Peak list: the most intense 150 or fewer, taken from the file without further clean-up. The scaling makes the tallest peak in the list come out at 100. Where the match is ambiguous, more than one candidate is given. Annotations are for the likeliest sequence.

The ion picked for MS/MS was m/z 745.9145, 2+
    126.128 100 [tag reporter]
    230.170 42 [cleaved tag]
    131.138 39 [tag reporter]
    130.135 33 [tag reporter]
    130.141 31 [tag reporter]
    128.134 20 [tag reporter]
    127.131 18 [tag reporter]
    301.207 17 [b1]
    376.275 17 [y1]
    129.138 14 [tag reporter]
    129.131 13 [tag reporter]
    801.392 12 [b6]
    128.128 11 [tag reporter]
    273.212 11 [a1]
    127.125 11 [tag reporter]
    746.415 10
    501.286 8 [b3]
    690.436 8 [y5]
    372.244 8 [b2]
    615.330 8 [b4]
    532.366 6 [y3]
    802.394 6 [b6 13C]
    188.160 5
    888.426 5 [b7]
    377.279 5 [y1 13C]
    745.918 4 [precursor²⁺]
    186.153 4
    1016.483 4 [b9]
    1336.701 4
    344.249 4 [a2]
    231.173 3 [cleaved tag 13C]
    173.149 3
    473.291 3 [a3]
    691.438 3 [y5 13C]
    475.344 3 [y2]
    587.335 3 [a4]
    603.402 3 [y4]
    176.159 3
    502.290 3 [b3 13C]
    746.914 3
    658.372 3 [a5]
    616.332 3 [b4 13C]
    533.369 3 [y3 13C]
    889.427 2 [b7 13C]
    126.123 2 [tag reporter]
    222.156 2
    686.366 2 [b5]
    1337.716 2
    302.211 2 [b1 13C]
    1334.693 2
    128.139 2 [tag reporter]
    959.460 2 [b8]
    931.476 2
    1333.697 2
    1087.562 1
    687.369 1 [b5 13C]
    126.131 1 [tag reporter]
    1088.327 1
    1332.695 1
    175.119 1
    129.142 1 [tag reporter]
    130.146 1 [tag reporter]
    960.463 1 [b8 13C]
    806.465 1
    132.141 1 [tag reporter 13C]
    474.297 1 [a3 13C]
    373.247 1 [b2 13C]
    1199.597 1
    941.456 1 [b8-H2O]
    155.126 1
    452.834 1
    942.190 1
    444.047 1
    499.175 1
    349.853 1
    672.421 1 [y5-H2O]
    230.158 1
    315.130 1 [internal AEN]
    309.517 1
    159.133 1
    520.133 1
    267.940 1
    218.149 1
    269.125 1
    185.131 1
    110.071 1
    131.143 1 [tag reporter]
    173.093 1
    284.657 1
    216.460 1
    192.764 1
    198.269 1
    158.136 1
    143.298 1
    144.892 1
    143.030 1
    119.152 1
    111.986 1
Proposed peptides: {"[+229.1629]-AAENADSAGVK[+229.1629]": 0.99}
Mods: a TMT 6/10/11-plex tag on the N-terminus and a TMT 6/10/11-plex tag on K11 | Calculated mass: 1489.8142 Da | Precursor error: +0.2 ppm | Share of listed intensity explained: 87% | Backbone bonds with an ion: 10 of 10

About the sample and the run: The specimen is from Lathyrus oleraceus subsp. oleraceus. Sample conditions: material: seed protein isolate. The protease used was trypsin. MS2 spectra: HCD, acquired on Q Exactive.